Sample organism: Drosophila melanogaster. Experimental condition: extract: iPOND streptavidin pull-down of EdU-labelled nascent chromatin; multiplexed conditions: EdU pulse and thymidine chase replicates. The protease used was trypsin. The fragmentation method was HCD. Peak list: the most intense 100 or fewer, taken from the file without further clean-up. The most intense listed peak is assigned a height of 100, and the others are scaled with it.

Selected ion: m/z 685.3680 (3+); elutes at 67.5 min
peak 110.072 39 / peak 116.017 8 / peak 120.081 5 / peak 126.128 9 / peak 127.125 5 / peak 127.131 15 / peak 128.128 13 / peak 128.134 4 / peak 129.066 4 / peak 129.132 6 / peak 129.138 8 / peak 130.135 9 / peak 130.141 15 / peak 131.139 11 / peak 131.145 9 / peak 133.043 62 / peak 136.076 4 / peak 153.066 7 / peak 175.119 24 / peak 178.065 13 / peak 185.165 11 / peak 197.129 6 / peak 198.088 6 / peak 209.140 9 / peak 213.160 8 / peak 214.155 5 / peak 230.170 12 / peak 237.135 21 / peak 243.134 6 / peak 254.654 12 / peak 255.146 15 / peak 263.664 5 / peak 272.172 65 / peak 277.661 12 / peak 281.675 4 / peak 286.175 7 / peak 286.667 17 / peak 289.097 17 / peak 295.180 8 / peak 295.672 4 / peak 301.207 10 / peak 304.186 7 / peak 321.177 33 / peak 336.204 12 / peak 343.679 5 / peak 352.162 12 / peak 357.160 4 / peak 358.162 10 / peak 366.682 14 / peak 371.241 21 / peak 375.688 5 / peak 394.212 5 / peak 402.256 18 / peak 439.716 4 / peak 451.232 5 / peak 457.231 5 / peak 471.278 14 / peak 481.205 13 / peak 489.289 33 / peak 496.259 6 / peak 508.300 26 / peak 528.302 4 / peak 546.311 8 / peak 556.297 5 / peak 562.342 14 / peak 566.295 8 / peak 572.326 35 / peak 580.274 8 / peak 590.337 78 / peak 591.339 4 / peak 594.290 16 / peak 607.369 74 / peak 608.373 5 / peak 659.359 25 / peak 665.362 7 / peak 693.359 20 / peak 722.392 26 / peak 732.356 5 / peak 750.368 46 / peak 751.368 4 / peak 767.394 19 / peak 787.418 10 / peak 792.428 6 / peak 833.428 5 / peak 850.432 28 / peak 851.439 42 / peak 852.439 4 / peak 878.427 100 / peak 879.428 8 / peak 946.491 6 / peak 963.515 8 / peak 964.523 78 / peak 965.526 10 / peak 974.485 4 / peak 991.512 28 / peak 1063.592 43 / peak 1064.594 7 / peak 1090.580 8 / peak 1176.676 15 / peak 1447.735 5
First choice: [TMT6plex]-ATSTC[Carbamidomethyl]QLVLEDVHVPR
Conf.: 0.99
PTMs: a TMT 6/10/11-plex tag on the N-terminus and carbamidomethylation on C5
Calculated monoisotopic mass: 2053.0829 Da
Share of listed intensity explained: 80%
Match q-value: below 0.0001
Observed mass: 2053.082 Da
Residues whose order the peaks leave open: none
Peaks accounted for: 110.072: Imm-H; 126.128: reporter; 127.125: reporter; 127.131: reporter; 128.128: reporter; 128.134: reporter; 129.132: reporter; 129.138: reporter; 130.135: reporter; 130.141: reporter; 131.139: reporter; 131.145: reporter; 133.043: Imm-C(cam); 175.119: y1; 185.165: LV-CO internal; 197.129: VP internal; 209.140: VH-CO internal; 213.160: LV internal; 230.170: whole tag; 237.135: VH internal; 243.134: LE internal; 254.654: y4++; 255.146: y2-NH3; 272.172: y2; 289.097: C[Carbamidomethyl]Q internal; 295.672: y5-NH3++; 301.207: b1; 304.186: y5++; 336.204: VHV internal; 352.162: DVH internal; 358.162: LED internal; 371.241: y3; 402.256: b2; 451.232: DVHV internal; 457.231: VLED internal; 471.278: b3-H2O; 481.205: EDVH internal; 489.289: b3; 508.300: y4; 562.342: a4; 572.326: b4-H2O; 590.337: b4; 591.339: b4 13C; 607.369: y5; 608.373: y5 13C; 722.392: y6; 732.356: b5-H2O; 750.368: b5; 751.368: b5 13C; 833.428: y7-H2O; 850.432: a6; 851.439: y7; 852.439: y7 13C; 878.427: b6; 879.428: b6 13C; 963.515: a7; 964.523: y8; 965.526: y8 13C; 974.485: b7-NH3; 991.512: b7; 1063.592: y9; 1064.594: y9 13C; 1090.580: b8; 1176.676: y10; 1447.735: b11